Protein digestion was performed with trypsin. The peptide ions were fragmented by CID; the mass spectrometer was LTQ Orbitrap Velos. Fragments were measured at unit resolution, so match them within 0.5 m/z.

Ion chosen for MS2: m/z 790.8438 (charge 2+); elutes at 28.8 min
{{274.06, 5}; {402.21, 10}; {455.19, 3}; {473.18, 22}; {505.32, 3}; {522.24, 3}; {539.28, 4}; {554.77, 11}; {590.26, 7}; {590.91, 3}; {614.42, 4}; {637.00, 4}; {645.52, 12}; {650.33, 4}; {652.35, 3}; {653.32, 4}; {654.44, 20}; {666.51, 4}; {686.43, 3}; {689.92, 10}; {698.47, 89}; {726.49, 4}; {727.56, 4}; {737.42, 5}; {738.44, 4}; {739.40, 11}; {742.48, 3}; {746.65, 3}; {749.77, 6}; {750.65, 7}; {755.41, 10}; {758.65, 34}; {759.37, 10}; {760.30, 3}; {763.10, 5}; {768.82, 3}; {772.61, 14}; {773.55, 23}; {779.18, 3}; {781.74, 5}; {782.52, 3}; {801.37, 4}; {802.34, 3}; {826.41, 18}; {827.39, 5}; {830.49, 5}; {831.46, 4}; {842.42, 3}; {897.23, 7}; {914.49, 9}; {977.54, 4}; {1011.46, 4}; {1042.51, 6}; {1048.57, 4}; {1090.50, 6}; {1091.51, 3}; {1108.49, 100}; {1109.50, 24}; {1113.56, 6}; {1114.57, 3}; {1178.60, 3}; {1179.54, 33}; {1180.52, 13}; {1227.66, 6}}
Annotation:
y11	1108.49
y12	1179.54
y11 iso1	1109.50
b4	473.18
y13++	654.44
y8	826.41
y12 iso1	1180.52
y13-H2O++	645.52
y7	739.40
y11++	554.77
b7	755.41
b3	402.21
y12++	590.26
y11-H2O	1090.50
y8 iso1	827.39
b2	274.06
b7-H2O	737.42
y10	1011.46
b4-H2O	455.19
y6	652.35
b8	842.42
y5	505.32
Leading candidate: SWQAPNASSM[+15.9949]DGGTR
Est. probability: 99%
Calculated monoisotopic mass: 1579.6685 Da
Intensity explained: 50%
Cleavages seen: 8 of 14
Order not fixed by the main ion series: S1-W2, N6-A7, D11-R15